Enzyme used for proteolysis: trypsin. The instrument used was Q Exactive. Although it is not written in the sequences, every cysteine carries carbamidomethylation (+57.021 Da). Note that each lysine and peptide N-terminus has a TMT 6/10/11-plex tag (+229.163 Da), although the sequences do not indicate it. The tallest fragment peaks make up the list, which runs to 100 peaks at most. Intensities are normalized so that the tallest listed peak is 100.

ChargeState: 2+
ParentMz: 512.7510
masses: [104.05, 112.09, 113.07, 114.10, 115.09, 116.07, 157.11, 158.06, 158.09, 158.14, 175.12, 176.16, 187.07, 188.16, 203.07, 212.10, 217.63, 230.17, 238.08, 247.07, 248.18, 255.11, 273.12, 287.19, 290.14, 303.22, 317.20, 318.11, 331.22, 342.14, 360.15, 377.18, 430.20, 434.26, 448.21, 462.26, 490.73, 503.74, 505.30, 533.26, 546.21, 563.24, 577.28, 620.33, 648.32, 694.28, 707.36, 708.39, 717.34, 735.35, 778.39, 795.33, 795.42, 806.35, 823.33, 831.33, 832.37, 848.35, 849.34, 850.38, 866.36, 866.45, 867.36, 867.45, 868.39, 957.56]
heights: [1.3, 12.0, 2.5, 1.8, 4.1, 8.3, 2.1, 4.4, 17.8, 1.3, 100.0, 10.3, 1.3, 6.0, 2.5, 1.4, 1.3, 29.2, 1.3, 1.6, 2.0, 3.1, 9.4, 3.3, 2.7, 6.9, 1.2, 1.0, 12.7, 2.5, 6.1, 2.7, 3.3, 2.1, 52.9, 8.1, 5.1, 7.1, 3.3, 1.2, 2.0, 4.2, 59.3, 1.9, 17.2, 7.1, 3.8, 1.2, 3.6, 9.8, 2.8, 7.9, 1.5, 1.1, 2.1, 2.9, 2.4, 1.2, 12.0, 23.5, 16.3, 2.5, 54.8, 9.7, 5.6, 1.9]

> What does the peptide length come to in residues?
Residues: 7.

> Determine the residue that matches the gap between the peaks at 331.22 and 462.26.
The gap equals 131.04 and corresponds to methionine (M), which has a residue mass of 131.04.

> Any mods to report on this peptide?
No, none.

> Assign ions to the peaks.
175.12 y1 +R, 290.14 y2 +D, 377.18 y3 +S, 448.21 y4 +A, 563.24 y5 +D, 694.28 y6 +M, 331.22 b1 +T, 462.26 b2 +M, 577.28 b3 +D, 648.32 b4 +A, 735.35 b5 +S, 850.38 b6 +D, 157.11 y1-H2O, 158.09 y1-NH3, 273.12 y2-NH3, 360.15 y3-NH3, 430.20 y4-H2O, 546.21 y5-NH3, 717.34 b5-H2O, 832.37 b6-H2O, 303.22 a1, 434.26 a2, 620.33 a4, 707.36 a5, 503.74 precursor-H2O++, 187.07 internal-DA, 203.07 internal-SD, 247.07 internal-MD, 318.11 internal-MDA, 104.05 imm(M), 112.09 imm(R-NH3), 230.17 cleaved tag

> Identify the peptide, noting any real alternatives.
TMDASDR (confidence 0.99)